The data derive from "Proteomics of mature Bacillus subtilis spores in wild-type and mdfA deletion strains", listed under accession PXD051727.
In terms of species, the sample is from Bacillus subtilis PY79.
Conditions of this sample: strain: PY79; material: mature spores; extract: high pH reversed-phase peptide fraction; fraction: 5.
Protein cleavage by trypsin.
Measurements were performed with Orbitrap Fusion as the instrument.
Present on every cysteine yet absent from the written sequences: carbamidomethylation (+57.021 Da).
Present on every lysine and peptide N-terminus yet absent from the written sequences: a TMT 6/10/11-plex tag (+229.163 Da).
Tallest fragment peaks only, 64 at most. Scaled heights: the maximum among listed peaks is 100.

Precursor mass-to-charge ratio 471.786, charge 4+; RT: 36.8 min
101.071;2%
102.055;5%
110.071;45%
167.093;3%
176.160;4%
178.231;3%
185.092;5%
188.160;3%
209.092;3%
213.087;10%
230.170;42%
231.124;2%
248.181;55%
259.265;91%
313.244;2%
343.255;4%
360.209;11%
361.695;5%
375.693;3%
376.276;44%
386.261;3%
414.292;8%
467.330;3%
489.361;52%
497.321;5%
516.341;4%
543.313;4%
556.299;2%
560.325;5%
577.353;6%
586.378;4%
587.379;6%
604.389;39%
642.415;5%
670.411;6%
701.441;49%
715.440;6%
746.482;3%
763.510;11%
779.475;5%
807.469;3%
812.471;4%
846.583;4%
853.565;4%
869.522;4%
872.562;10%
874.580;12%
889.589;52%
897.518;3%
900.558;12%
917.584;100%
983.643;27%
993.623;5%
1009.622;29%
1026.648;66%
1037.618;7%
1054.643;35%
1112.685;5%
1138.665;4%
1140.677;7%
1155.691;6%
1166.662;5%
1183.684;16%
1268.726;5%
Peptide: IVPIQHHEPDLK (toss-up, 40%) / IVPIQHHEDPLK (long shot, 35%) / anything else (long shot, 25%)
The peaks leave doubt about the order of one residue pair.
Fragment ions for the leading candidate: 101.071 imm(Q), 102.055 imm(E), 110.071 imm(H), 185.092 internal PD-CO, 213.087 internal PD, 230.170 tag ion, 343.255 b1, 376.276 y1, 489.361 y2, 586.378 y3-H2O, 604.389 y3, 701.441 y4, 812.471 y5-H2O, 889.589 a6, 900.558 b6-NH3, 917.584 b6, 1026.648 a7, 1037.618 b7-NH3, 1054.643 b7, 1155.691 a8, 1166.662 b8-NH3, 1183.684 b8